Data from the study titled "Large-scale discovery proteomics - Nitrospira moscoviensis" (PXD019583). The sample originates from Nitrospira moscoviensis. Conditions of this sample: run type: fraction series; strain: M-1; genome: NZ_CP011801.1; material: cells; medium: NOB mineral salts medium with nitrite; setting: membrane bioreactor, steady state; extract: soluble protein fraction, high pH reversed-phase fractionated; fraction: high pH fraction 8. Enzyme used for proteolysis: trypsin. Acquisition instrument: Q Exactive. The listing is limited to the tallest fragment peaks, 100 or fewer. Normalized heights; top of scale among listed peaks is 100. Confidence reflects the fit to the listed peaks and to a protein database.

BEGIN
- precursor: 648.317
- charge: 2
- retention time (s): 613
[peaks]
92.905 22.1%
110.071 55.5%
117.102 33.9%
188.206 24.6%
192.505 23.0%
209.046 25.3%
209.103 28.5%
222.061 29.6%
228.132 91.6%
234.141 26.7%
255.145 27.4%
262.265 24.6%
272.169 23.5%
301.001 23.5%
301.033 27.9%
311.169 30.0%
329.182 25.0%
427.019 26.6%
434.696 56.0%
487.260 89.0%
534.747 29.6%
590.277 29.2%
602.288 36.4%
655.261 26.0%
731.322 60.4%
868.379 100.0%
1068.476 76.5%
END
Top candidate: VQTVHEDTNPR
How sure: 99%
Mods: none | Formula: C53H86N18O20 | Matched intensity: 61% | Bonds covered: 7 of 10 | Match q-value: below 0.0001 | Source protein: Carbamoyltransferase (NITMOv2_0344, A0A0K2G849) | Location: 529-539 | Taxon: Nitrospira moscoviensis | Measured neutral mass: 1294.619 Da
Peak identities: 110.071 immonium H | 228.132 b2 | 255.145 y2-17 | 272.169 y2 | 311.169 b3-18 | 329.182 b3 | 434.696 y7^2+ | 487.260 y4 | 534.747 y9^2+ | 590.277 y10-17^2+ | 602.288 y5 | 731.322 y6 | 868.379 y7